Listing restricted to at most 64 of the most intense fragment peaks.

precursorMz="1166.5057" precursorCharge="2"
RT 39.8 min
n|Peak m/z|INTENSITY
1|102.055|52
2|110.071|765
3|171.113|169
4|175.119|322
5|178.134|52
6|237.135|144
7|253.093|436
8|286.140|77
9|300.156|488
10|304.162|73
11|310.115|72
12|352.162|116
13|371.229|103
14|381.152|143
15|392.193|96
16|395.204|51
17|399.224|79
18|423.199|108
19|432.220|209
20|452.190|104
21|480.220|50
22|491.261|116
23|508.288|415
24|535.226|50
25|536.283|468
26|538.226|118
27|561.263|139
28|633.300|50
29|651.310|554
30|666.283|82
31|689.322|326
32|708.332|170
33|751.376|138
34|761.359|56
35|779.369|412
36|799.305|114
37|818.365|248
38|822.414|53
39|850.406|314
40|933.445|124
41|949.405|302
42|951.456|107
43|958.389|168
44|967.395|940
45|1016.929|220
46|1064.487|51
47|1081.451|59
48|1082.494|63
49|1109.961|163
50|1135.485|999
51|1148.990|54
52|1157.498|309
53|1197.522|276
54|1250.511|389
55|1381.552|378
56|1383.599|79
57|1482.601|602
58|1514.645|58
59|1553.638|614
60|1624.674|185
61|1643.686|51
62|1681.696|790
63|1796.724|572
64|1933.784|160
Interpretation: IGEVHDGAATMDWMEQEQER - 99%
Formula: C96H146N28O36S2; Explained intensity: 94%; Backbone bonds with an ion: 19 of 19; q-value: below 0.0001
Labelled peaks: 102.055 is immonium E | 110.071 is immonium H | 171.113 is b2 | 175.119 is y1 | 237.135 is int VH | 253.093 is int HD | 286.140 is int GEV | 300.156 is b3 | 304.162 is y2 | 310.115 is int HDG | 352.162 is int VHD | 371.229 is a4 | 381.152 is int HDGA | 399.224 is b4 | 423.199 is int GEVH | 432.220 is y3 | 508.288 is a5 | 536.283 is b5 | 561.263 is y4 | 633.300 is b6-H2O | 651.310 is b6 | 689.322 is y5 | 708.332 is b7 | 751.376 is a8 | 761.359 is b8-H2O | 779.369 is b8 | 818.365 is y6 | 822.414 is a9 | 850.406 is b9 | 933.445 is b10-H2O | 949.405 is y7 | 951.456 is b10 | 958.389 is y16-H2O^2 | 967.395 is y16^2 | 1016.929 is y17^2 | 1064.487 is b11-H2O | 1081.451 is y18^2 | 1082.494 is b11 | 1109.961 is y19^2 | 1135.485 is y8 | 1157.498 is precursor-H2O^2 | 1197.522 is b12 | 1250.511 is y9 | 1381.552 is y10 | 1383.599 is b13 | 1482.601 is y11 | 1514.645 is b14 | 1553.638 is y12 | 1624.674 is y13 | 1643.686 is b15 | 1681.696 is y14 | 1796.724 is y15 | 1933.784 is y16

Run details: Cleaved with trypsin. Method used for fragmentation: HCD.